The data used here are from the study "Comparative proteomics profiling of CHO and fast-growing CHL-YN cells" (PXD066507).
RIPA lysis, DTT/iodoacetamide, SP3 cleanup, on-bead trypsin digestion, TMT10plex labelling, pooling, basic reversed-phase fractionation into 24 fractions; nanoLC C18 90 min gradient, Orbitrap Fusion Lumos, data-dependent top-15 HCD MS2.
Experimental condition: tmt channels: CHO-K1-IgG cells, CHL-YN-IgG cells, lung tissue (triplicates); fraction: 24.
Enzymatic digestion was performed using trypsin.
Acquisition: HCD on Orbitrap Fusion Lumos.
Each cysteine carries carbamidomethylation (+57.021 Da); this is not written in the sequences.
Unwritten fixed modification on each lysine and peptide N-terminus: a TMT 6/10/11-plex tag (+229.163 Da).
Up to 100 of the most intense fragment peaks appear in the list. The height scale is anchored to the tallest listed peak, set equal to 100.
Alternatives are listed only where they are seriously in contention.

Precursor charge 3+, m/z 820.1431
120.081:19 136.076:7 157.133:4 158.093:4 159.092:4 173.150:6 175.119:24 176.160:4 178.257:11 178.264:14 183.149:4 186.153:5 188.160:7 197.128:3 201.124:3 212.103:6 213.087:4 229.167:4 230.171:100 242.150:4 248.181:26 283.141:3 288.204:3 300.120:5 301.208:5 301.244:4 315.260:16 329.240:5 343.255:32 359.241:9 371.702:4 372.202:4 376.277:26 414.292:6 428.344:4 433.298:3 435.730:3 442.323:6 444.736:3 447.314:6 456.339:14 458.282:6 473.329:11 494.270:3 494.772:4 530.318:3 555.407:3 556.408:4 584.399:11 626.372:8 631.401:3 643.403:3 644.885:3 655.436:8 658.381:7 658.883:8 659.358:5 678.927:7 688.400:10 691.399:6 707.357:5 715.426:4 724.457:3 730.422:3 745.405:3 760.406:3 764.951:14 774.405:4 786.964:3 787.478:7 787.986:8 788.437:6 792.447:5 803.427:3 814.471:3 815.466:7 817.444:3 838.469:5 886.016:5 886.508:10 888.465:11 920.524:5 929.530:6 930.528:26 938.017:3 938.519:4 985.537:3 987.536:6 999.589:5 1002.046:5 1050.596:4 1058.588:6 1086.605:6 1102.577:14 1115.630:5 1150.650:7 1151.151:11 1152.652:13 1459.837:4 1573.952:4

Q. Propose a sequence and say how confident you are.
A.
  LIQACALKGDLESIEAIR (very high)

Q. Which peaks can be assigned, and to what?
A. 158.093 (y1-NH3), 175.119 (y1), 230.171 (cleaved tag), 288.204 (y2), 315.260 (a1), 343.255 (b1), 359.241 (y3), 428.344 (a2), 456.339 (b2), 530.318 (int(KGD)), 556.408 (a3), 584.399 (b3), 643.403 (int(LKGD)), 655.436 (b4), 678.927 (b8²⁺), 688.400 (y6), 730.422 (y11²⁺), 764.951 (b10²⁺), 786.964 (y12²⁺), 814.471 (precursor-NH3³⁺), 815.466 (b5), 817.444 (y7), 886.016 (b12²⁺), 886.508 (b6), 920.524 (b13-H2O²⁺), 929.530 (b13²⁺), 930.528 (y8), 938.017 (y15²⁺), 938.519 (y15²⁺ isotope), 999.589 (b7), 1002.046 (y16²⁺), 1050.596 (b15²⁺), 1058.588 (y17²⁺), 1102.577 (y10), 1459.837 (y11)